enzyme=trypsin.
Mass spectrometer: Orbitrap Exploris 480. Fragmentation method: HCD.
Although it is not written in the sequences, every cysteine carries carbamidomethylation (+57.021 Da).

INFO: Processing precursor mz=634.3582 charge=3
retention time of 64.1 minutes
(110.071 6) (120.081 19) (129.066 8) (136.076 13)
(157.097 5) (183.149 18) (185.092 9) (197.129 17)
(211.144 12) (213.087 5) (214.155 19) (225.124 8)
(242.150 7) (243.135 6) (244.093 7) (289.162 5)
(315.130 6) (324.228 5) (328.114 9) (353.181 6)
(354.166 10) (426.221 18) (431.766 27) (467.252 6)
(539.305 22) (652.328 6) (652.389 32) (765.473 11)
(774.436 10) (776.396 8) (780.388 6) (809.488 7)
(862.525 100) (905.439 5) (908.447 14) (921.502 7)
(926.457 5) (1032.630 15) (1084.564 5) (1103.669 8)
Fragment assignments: y2 +NR = 289.162 | y3 +H = 426.221 | y4 +I = 539.305 | y5 +I = 652.389 | y6 +I = 765.473 | y7 +P = 862.525 | y7++ = 431.766 | y9 +GL = 1032.630 | y10 +A = 1103.669 | b2 +QI = 242.150 | b9 = 926.457 | b2-NH3 = 225.124 | b3-H2O = 353.181 | b3-NH3 = 354.166 | b4-NH3 = 467.252 | b6-H2O = 652.328 | b7-H2O = 780.388 | b9-H2O = 908.447 | a2 = 214.155 | internal AG = 129.066 | internal LP-CO = 183.149 | internal LP = 211.144 | internal IE = 243.135 | internal DQ = 244.093 | internal ADQ = 315.130 | internal LPI = 324.228 | imm H = 110.071
Ranked matches:
1. QIELADQAGLPIIIHNR - 99%
PTMs: none; Monoisotopic mass: 1900.0530 Da; Explained intensity: 77%; Cleavages seen: 10 of 16; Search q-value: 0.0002; Neutral mass: 1900.053 Da; Order not fixed by the main ion series: Q1-I2, E3-Q7, N16-R17